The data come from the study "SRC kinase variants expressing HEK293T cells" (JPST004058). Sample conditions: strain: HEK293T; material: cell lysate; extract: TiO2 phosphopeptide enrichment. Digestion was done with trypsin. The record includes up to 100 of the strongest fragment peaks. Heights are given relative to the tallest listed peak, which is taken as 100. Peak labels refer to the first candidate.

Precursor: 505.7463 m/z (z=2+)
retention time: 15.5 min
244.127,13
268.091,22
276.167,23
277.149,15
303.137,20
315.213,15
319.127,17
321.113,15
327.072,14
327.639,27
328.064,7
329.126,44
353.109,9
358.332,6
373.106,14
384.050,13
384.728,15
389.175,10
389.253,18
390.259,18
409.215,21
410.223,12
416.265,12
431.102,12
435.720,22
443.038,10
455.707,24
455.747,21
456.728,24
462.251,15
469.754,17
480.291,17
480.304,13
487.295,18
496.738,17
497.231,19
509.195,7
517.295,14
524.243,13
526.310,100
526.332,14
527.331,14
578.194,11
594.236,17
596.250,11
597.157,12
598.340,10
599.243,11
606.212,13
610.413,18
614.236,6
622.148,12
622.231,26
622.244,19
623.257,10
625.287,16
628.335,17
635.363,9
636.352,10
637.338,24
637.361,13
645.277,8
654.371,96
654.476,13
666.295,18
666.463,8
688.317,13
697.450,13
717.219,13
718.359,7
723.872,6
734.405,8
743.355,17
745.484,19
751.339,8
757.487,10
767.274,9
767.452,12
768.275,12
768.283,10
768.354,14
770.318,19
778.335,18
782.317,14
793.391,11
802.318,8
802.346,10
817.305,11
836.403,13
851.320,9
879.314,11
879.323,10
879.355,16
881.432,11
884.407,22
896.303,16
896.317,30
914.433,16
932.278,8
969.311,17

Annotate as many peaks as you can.
276.167,y(2) +TR
389.253,y(3) +L
526.310,y(4) +H
654.371,y(5) +Q
767.452,y(6) +I
622.244,b(4)
636.352,y(5)-H2O
637.338,y(5)-NH3
329.126,a(2)
496.738,precursor-H2O^2+
497.231,precursor-NH3^2+

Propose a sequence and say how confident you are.
* Y(+79.97)IQHLTR [0.99]

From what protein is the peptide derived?
Eukaryotic translation initiation factor 2-alpha kinase 1 (EIF2AK1, Q9BQI3), residues 559 to 565.

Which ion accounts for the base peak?
The peak at m/z 526.310 is y(4): the last 4 residues (HLTR), charge 1+.